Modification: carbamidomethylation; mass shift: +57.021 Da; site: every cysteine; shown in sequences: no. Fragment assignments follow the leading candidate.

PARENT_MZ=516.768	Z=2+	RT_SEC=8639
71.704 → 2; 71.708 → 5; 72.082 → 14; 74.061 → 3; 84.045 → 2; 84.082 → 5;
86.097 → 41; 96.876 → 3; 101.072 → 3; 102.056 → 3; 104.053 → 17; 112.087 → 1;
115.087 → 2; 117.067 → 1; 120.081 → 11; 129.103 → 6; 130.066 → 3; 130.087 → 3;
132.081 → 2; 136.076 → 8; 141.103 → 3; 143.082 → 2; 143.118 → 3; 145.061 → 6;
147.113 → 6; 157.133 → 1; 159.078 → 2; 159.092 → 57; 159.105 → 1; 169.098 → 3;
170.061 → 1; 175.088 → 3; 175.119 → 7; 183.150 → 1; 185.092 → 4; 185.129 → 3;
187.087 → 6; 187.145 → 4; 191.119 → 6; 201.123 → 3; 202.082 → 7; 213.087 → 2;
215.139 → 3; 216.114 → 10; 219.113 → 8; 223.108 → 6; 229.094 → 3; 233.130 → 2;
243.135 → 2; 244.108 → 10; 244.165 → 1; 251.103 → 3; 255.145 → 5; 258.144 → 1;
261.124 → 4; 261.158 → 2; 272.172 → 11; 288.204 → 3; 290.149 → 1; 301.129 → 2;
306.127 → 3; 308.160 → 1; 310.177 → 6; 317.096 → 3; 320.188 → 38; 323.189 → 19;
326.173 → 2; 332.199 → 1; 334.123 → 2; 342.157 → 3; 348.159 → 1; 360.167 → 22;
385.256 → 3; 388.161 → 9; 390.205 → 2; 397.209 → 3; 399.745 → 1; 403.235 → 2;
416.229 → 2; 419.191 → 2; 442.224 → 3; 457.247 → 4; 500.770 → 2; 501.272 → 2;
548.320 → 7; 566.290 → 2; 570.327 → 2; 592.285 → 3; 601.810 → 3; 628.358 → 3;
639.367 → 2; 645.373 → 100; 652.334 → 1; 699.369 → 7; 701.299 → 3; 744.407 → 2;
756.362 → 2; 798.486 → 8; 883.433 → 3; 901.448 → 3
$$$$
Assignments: 175.119 is y1; 272.172 is y2; 385.256 is y3; 548.320 is y4; 645.373 is y5; 323.189 is y5(2+); 416.229 is y6(2+); 145.061 is b2; 202.082 is b3; 388.161 is b4; 255.145 is y2-NH3; 117.067 is a2; 360.167 is a4; 216.114 is int. GW-CO; 233.130 is int. PY-CO; 244.108 is int. GW; 261.124 is int. PY; 301.129 is int. GGW; 86.097 is immonium L/I; 112.087 is immonium R-NH3; 136.076 is immonium Y; 159.092 is immonium W
Best match: SGGWPYIPR (99%)
Monoisotopic mass: 1031.5189 Da | Intensity explained: 53% | Precursor neutral mass: 1031.521 Da | Order not shown by the fragments: S1-G2

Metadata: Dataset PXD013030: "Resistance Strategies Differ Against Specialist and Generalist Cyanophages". Digested with trypsin. Peptides were fragmented with HCD and the spectra were recorded on Q Exactive.